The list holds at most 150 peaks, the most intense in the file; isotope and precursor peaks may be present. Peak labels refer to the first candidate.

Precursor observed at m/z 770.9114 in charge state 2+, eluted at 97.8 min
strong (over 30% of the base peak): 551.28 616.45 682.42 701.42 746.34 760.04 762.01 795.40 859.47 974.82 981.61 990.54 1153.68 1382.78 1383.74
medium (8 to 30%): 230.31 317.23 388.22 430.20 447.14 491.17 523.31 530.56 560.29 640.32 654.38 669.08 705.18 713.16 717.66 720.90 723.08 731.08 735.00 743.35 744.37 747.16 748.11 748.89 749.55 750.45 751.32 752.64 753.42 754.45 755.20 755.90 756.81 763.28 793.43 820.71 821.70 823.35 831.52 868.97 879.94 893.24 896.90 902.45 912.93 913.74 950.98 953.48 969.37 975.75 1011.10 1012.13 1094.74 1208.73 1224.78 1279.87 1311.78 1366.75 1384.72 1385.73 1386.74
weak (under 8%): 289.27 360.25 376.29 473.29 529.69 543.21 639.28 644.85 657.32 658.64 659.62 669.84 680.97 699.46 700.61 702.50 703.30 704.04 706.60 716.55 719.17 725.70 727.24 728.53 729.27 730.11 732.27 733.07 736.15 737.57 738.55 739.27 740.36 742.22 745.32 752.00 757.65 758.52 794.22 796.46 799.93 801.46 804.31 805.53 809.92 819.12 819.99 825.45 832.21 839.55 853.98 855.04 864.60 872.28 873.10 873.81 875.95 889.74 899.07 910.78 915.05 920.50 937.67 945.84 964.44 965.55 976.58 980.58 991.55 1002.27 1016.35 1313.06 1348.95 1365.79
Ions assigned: 447.14 (y_4), 560.29 (y_5), 746.34 (y_6), 859.47 (y_7), 990.54 (y_8), 1153.68 (y_9), 1224.78 (y_10), 317.23 (b_1), 388.22 (b_2), 551.28 (b_3), 682.42 (b_4), 795.40 (b_5), 981.61 (b_6), 1094.74 (b_7), 1208.73 (b_8), 1279.87 (b_9), 1366.75 (b_10), 289.27 (a_1), 360.25 (a_2), 523.31 (a_3), 654.38 (a_4), 430.20 (y_4-NH3 or y_7^2), 762.01 (precursor-H2O^2), 747.16 (y_6 isotope), 796.46 (b_5 isotope), 991.55 (y_8 isotope)
Sequence: (tmt)-SAYMLWLNASR
How sure: 99%
Mods: a TMT 6/10/11-plex tag on the N-terminus; Calculated mass: 1539.8071 Da; Precursor mass error: +0.8 ppm; Explained intensity: 33%; Cleavages seen: 10 of 10; Source protein: FACT complex subunit SSRP1 (SSRP1, Q08945); Organism: Homo sapiens; Measured neutral mass: 1539.808 Da; Specificity: one end was not made by the enzyme; Order taken from the database: none

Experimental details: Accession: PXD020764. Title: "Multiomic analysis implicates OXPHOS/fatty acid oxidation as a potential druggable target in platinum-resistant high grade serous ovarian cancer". Material from Homo sapiens was analysed. Sample conditions: material: cells; health: high grade serous ovarian cancer; extract: acetyl-lysine peptide enrichment (acetylome); multiplexed conditions: cell line pairs (platinum-sensitive and resistant), carboplatin 8 h, 24 h or vehicle, plus bridge channel. The proteins were cleaved with trypsin. MS2 spectra: CID, acquired on Orbitrap Fusion. MS2 resolution: low (0.5 m/z tolerance).